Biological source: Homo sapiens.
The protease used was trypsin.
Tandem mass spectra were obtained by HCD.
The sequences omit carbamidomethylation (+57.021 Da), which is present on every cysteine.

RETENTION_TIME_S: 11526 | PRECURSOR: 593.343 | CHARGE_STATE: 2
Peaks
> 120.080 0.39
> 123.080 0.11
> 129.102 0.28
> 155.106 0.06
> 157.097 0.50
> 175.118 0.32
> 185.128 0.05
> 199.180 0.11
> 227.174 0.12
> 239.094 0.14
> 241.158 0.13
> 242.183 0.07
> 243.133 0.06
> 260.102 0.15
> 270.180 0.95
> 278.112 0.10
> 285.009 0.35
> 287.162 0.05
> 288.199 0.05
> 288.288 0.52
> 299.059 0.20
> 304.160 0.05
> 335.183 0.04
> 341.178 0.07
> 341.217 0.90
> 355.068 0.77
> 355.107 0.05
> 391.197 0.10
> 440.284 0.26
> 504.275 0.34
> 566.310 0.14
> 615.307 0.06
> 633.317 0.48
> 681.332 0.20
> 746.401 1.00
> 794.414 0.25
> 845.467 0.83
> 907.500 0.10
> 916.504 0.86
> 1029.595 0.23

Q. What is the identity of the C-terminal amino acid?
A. R, that is, arginine.

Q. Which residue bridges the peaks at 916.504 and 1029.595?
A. Gap of 113.091 observed, consistent with residue mass 113.084 for leucine or isoleucine (L/I).

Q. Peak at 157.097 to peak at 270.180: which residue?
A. Gap: 113.083 | Match: leucine or isoleucine (L/I) | Residue mass: 113.084

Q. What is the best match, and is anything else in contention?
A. (carb)-LIAVLESIER [0.99]

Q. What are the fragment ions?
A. a_1 (129.102), b_1 (157.097), y_1 (175.118), int IA (185.128), a_2 (242.183), int LE (243.133), b_2 (270.180), y_2 (304.160), b_3 (341.217), b_4 (440.284), y_4 (504.275), y_5-18 (615.307), y_5 (633.317), y_6 (746.401), y_7 (845.467), y_8 (916.504), y_9 (1029.595)